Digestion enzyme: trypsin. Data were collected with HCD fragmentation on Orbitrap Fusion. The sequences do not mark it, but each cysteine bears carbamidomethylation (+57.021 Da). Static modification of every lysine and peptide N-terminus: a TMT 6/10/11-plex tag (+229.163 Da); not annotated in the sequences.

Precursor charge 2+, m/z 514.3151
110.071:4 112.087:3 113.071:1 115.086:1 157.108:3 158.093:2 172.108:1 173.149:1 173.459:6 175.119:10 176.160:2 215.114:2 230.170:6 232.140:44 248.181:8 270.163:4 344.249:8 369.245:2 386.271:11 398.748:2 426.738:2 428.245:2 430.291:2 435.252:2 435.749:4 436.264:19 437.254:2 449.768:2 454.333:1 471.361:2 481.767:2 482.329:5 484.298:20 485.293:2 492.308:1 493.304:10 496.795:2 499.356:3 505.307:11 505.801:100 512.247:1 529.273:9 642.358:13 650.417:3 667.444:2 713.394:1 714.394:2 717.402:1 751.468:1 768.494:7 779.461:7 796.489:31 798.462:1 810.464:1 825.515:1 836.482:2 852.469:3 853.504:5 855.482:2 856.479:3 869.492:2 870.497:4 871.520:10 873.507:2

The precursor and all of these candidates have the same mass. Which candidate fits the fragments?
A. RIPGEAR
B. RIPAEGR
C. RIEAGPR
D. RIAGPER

B
Matched b and y ions: 6 for A, 10 for B, 6 for C and 6 for D.

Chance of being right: 0.95
Assignments: 112.087 (immonium R-NH3), 157.108 (y_1-H2O), 158.093 (y_1-NH3), 175.119 (y_1), 215.114 (y_2-NH3), 230.170 (tag ion), 232.140 (y_2), 386.271 (b_1), 398.748 (b_5++), 471.361 (a_2), 482.329 (b_2-NH3), 499.356 (b_2), 505.307 (precursor-H2O++), 505.801 (precursor-NH3++), 512.247 (y_5-NH3), 529.273 (y_5), 642.358 (y_6), 650.417 (b_4-NH3), 667.444 (b_4), 768.494 (a_5), 779.461 (b_5-NH3), 796.489 (b_5), 825.515 (a_6), 836.482 (b_6-NH3), 853.504 (b_6)